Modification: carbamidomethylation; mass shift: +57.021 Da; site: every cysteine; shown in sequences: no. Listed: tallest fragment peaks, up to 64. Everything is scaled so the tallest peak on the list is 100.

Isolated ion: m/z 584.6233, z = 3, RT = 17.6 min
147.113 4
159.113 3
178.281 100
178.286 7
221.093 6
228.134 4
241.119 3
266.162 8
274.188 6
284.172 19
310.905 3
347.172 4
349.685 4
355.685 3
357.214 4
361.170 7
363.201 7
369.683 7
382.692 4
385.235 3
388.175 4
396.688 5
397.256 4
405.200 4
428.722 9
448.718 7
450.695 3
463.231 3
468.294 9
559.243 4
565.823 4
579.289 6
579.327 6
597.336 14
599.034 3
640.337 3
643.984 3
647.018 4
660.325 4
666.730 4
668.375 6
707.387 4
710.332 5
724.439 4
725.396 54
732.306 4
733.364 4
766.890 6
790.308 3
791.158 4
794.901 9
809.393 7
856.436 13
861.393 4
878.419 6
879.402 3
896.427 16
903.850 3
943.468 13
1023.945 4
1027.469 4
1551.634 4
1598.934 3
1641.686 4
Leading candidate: YGNKFQASMGAEAIHK [99%]
Modifications: none | Theoretical neutral mass: 1750.8461 Da | Precursor error: +1.1 ppm | Intensity explained: 52% | Backbone bonds with an ion: 13 of 15 | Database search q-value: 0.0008 | Residues the ladder does not order: N3-K4, F5-Q6
Labelled peaks: 725.396: y7, 284.172: y2, 896.427: b8, 597.336: y5, 856.436: y8, 943.468: y9, 794.901: y15²⁺, 428.722: y8²⁺, 468.294: y4, 266.162: y2-H2O, 363.201: y7²⁺, 369.683: b6²⁺, 448.718: b8²⁺, 809.393: b7, 361.170: b6-NH3²⁺, 668.375: y6, 878.419: b8-H2O, 221.093: b2, 579.327: y5-H2O, 396.688: b7-NH3²⁺, 707.387: y7-H2O, 1027.469: b9, 347.172: internal-FQA, 147.113: y1, 397.256: y3, 405.200: b7²⁺, 879.402: b8-NH3, 463.231: b4

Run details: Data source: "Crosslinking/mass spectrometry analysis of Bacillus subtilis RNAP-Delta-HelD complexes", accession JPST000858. Protein digestion was performed with trypsin. The measurements were made on Orbitrap Fusion Lumos.